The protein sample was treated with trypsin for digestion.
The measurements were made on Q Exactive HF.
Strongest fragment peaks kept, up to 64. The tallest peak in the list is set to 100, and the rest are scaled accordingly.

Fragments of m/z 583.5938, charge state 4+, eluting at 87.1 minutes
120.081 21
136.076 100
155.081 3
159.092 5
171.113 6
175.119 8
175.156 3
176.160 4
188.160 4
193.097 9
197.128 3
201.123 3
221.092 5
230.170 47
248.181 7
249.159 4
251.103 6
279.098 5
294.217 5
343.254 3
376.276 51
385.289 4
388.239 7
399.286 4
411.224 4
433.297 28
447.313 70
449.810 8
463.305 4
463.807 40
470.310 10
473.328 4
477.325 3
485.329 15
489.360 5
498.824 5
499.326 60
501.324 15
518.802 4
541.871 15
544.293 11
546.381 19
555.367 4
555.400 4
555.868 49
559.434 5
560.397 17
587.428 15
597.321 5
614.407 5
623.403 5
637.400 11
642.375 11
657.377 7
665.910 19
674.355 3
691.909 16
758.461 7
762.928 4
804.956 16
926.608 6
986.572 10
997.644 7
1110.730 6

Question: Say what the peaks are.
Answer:
ion	m/z
imm. Y	136.076
int. YG-CO	193.097
int. YG	221.092
whole tag	230.170
int. YD-CO	251.103
int. YD	279.098
b_1++	294.217
y_1+	376.276
b_3++	399.286
int. PLEA	411.224
y_2+	447.313
b_4++	463.807
b_5++	499.326
b_6++	555.868
a_1+	559.434
y_3+	560.397
b_1+	587.428
b_7++	637.400
b_8++	665.910
b_10++	804.956
b_4+	926.608
b_5+	997.644
b_6+	1110.730

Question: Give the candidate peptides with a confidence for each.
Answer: (+229.16)-K(+229.16)PLEALYGYDYLAK(+229.16)
Confidence: 0.99
Lower-ranked matches: n/a

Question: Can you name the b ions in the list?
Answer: b1, b3, b4, b5, b6, b7, b8 and b10.

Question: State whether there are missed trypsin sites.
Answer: Missed sites: 0.

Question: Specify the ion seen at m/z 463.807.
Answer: Identity of m/z 463.807: b_4++ - the first 4 residues (KPLE), charge 2+.

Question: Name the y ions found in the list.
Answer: y1, y2 and y3.